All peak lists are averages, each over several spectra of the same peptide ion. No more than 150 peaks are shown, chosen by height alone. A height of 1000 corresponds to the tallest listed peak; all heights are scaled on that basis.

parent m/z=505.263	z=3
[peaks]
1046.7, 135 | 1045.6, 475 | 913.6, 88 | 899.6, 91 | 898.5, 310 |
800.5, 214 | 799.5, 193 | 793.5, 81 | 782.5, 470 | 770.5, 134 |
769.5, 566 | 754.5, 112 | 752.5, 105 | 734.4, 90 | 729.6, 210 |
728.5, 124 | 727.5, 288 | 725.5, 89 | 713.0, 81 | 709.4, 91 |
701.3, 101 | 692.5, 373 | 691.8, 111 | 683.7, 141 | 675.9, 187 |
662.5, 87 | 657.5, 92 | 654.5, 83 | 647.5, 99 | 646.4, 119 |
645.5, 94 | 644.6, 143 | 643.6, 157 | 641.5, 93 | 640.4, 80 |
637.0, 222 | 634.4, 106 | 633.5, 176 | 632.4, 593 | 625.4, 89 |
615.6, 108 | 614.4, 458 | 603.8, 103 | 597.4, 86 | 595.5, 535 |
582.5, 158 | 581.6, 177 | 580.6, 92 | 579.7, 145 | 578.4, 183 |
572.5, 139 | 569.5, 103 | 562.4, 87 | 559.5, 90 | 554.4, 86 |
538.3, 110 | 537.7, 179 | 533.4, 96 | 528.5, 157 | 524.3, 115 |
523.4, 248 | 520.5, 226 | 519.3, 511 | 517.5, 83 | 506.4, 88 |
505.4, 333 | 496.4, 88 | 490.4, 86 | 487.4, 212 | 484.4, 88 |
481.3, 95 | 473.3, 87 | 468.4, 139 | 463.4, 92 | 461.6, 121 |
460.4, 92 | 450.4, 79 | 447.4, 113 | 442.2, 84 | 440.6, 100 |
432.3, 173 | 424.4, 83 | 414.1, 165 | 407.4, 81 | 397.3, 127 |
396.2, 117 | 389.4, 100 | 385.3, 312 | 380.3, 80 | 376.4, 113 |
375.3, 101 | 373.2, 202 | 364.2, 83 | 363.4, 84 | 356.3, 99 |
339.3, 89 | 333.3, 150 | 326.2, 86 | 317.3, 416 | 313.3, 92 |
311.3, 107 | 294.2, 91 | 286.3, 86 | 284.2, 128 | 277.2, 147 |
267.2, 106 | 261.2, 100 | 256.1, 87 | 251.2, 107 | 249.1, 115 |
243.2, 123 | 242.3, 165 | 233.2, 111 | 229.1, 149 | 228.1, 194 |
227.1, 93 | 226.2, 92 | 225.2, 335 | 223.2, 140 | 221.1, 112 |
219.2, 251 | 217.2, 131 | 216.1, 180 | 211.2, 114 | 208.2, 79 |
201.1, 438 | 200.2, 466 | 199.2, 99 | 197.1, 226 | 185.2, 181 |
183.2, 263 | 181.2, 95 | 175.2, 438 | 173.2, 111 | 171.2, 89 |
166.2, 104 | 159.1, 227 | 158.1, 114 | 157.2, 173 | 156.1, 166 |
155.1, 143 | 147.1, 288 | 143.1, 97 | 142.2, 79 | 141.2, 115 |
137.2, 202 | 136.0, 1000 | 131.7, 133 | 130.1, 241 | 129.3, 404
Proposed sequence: IQNIFEHLSDAAR
Probability: 99%
Formula: C66H104N20O21
Explained intensity: 24%
Order not fixed by the main ion series: I1-Q2
Interpreted peaks: 157.2: y(1)-H2O | 175.2: y(1) | 225.2: b(2)-NH3 | 242.3: b(2) | 317.3: y(3) | 339.3: b(3)-NH3 | 356.3: b(3) | 373.2: b(6)²⁺ | 385.3: y(7)²⁺ | 432.3: y(4) | 519.3: y(5) | 520.5: y(5) isotope | 523.4: y(9)²⁺ | 632.4: y(6) | 633.5: y(6) isotope | 637.0: y(11)²⁺ | 769.5: y(7) | 770.5: y(7) isotope | 898.5: y(8) | 899.6: y(8) isotope | 1045.6: y(9) | 1046.7: y(9) isotope

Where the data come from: Derived from Zea mays. Fragmentation | HCD. MS2 resolution: low (0.5 m/z tolerance).